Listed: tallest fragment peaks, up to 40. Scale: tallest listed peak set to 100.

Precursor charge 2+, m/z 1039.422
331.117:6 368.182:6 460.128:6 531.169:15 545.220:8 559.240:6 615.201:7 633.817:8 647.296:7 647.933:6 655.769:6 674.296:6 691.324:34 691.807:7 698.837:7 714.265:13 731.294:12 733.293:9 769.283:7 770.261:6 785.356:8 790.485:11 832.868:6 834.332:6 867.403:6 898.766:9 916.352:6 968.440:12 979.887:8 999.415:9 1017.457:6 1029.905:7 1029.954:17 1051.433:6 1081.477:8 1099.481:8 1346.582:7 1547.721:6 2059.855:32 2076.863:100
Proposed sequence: ADDGGDTVTFM(ox)FESPTQ(deam)DK
Confidence: 20%
Competing matches: ADDGGDTVTFMFESP(ox)TQ(deam)DK 15%; anything else 65%
Identified fragments, assuming the first: b6 at 531.169 | y11²⁺ at 674.296 | b8 at 731.294 | y9-H2O at 1081.477 | y9 at 1099.481 | y13 at 1547.721

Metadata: The sample under study is from Arabidopsis thaliana. Conditions of this sample: material: flower buds; genotype: pPCNA1-PCNA1-TagRFP expressing; treatment: pull-down with RFP-Trap; extract: formaldehyde cross-linked RFP-Trap immunoprecipitate. Digestion was done with trypsin. For these measurements the instrument was timsTOF Pro 2.